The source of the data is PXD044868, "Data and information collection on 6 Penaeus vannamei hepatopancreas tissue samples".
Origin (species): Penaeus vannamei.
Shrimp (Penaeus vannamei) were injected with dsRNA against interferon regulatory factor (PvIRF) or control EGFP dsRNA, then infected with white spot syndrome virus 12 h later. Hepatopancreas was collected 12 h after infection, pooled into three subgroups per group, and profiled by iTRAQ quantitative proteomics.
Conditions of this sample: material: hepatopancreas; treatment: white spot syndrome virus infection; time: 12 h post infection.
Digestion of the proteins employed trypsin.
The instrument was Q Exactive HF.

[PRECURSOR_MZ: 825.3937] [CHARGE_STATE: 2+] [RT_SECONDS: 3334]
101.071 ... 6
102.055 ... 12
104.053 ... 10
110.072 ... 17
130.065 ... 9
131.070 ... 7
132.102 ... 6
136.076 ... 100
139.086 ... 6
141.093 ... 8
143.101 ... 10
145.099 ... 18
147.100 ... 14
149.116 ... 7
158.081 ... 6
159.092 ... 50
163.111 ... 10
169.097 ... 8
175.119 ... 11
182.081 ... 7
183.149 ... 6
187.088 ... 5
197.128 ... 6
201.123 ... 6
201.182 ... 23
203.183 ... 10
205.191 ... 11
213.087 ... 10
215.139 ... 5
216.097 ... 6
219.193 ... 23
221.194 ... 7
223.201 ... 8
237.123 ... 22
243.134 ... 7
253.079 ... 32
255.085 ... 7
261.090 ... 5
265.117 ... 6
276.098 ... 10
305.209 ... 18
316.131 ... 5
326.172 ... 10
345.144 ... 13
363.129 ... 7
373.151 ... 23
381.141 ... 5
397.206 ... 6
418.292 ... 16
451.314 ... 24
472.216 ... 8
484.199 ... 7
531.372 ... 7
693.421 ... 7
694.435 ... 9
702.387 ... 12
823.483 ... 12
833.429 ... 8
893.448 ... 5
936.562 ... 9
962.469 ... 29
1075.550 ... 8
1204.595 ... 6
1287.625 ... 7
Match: (itraq8)-PGGWMELETYY
Assignment confidence: very likely, 90%
Formula: C70[13C]7H108N15[15N]O22S | Error: -1.3 ppm | Matched intensity: 33% | Cleavages seen: 7 of 10 | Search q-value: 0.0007 | Neutral mass: 1648.773 Da | Specificity: one end was not made by the enzyme
Fragment assignments: 102.055 = imm(E); 104.053 = imm(M); 136.076 = imm(Y); 159.092 = imm(W); 182.081 = y1; 345.144 = y2; 702.387 = b4; 833.429 = b5; 962.469 = b6; 1075.550 = b7; 1204.595 = b8; 1287.625 = b9-H2O